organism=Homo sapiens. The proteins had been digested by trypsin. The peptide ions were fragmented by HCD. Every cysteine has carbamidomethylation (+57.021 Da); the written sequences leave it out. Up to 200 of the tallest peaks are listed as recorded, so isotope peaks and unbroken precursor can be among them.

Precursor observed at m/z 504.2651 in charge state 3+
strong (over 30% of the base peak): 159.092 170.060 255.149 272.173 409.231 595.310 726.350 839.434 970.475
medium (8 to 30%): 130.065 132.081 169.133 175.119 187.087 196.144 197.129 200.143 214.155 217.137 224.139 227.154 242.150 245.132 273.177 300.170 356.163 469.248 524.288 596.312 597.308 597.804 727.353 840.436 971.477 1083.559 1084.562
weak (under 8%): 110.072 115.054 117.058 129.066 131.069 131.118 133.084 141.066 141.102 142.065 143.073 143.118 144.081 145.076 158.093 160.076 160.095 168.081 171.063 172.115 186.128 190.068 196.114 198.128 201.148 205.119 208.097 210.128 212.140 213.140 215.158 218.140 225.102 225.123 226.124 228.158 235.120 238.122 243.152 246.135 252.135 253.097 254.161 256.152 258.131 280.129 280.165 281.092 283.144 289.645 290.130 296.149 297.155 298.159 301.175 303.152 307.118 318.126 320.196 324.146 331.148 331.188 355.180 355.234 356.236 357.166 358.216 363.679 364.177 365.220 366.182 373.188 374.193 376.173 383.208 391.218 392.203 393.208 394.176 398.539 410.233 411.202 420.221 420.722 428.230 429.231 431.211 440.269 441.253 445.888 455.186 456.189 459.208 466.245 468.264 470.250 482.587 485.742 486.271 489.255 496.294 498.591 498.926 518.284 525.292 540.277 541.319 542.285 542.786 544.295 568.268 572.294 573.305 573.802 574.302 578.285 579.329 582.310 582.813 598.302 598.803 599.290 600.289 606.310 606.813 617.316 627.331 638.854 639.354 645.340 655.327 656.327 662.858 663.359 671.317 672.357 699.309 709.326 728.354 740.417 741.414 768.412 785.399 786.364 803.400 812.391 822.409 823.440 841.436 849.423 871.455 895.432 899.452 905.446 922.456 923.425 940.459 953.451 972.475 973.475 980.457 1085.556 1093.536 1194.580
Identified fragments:
* 175.119 = y1 +R
* 272.173 = y2 +P
* 409.231 = y3 +H
* 205.119 = y3++
* 595.310 = y4 +W
* 298.159 = y4++
* 726.350 = y5 +M
* 363.679 = y5++
* 839.434 = y6 +L
* 420.221 = y6++
* 970.475 = y7 +M
* 485.742 = y7++
* 1083.559 = y8 +L
* 542.285 = y8++
* 606.310 = y9++ +Q
* 662.858 = y10++ +L
* 300.170 = b2 +WL
* 428.230 = b3 +Q
* 541.319 = b4 +L
* 672.357 = b5 +M
* 158.093 = y1-NH3
* 254.161 = y2-H2O
* 391.218 = y3-H2O
* 392.203 = y3-NH3
* 578.285 = y4-NH3
* 289.645 = y4-NH3++
* 709.326 = y5-NH3
* 822.409 = y6-NH3
* 953.451 = y7-NH3
* 411.202 = b3-NH3
* 524.288 = b4-NH3
* 655.327 = b5-NH3
* 768.412 = b6-NH3
* 899.452 = b7-NH3
* 498.591 = p-NH3+++
* 214.155 = LQ-CO internal
* 217.137 = LM-CO internal
* 235.120 = HP internal
* 242.150 = LQ internal
* 245.132 = LM internal
* 290.130 = MW-CO internal
* 296.149 = WH-CO internal
* 318.126 = MW internal
* 324.146 = WH internal
* 355.234 = LQL internal
* 358.216 = LML internal
* 373.188 = QLM internal
* 376.173 = MLM internal
* 431.211 = LMW internal
* 455.186 = MWH internal
* 486.271 = LQLM internal
* 489.255 = LMLM internal
* 568.268 = LMWH internal
* 110.072 = immonium H
* 159.092 = immonium W
* 160.095 = immonium W 13C
* 215.158 = LQ-CO internal 13C
* 218.140 = LM-CO internal 13C
* 243.152 = LQ internal 13C
* 246.135 = LM internal 13C
* 273.177 = y2 13C
* 301.175 = b2 13C
* 356.236 = LQL internal 13C
* 364.177 = y5++ 13C
* 374.193 = QLM internal 13C
* 393.208 = y3-NH3 13C
* 410.233 = y3 13C
* 420.722 = y6++ 13C
* 429.231 = b3 13C
* 456.189 = MWH internal 13C
* 498.926 = p-NH3+++ 13C
* 525.292 = b4-NH3 13C
* 542.786 = y8++ 13C
* 596.312 = y4 13C
* 606.813 = y9++ 13C
* 656.327 = b5-NH3 13C
* 663.359 = y10++ 13C
* 727.353 = y5 13C
* 728.354 = y5 13C2
* 840.436 = y6 13C
* 841.436 = y6 13C2
* 971.477 = y7 13C
* 972.475 = y7 13C2
* 973.475 = y7 13C3
* 1084.562 = y8 13C
* 1085.556 = y8 13C2
Rank 1: WLQLMLMWHPR (prob. 0.99)
Chemical formula: C72H107N19O13S2; Monoisotopic mass: 1509.7737 Da; Mass error: -0.2 ppm; Share of listed intensity explained: 65%; Bond coverage: 10 of 10; From protein: Inhibitor of nuclear factor kappa-B kinase subunit beta (IKBKB, O14920); Stretches of unproven order: none